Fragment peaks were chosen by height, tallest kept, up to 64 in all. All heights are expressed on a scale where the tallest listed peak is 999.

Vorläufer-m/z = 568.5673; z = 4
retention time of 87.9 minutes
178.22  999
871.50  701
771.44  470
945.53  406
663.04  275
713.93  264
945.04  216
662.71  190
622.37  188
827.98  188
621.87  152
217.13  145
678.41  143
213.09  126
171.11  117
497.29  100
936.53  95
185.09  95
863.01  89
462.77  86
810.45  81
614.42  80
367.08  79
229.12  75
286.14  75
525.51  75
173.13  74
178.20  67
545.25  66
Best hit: GIDPFSLDALSK(gg)EGIVALRR - very strong
Modified residues: a diglycine remnant of ubiquitin on K12; Theoretical neutral mass: 2270.2383 Da; Intensity explained: 67%; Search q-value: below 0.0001; Source protein: T-complex protein 1 subunit zeta (CCT6A, P40227); Location: 296-315; Protein's organism: Homo sapiens; Neutral mass: 2270.240 Da; Stretches of unproven order: G1-I2, S11-I15, V16-R20
Peak annotations: 614.42 (y5), 621.87 (y10²⁺), 678.41 (y11²⁺), 713.93 (y12²⁺), 771.44 (y13²⁺), 827.98 (y14²⁺), 871.50 (y15²⁺), 945.04 (y16²⁺), 662.71 (y17³⁺), 171.11 (b2), 286.14 (b3), 936.53 (y16-NH3²⁺), 185.09 (DP-CO internal), 213.09 (DP internal), 229.12 (ID internal), 622.37 (y10²⁺ 13C), 663.04 (y17³⁺ 13C), 945.53 (y16²⁺ 13C)

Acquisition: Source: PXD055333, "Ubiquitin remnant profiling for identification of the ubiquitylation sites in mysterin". The biological source of the sample is Homo sapiens. Recorded for this sample: strain: HEK293T; material: cells; genotype: mysterin RZ finger mutant (H4509A) overexpression; extract: K-ε-GG ubiquitin remnant peptide enrichment. Enzyme: trypsin. Fragmentation: HCD; instrument: Orbitrap Fusion Lumos.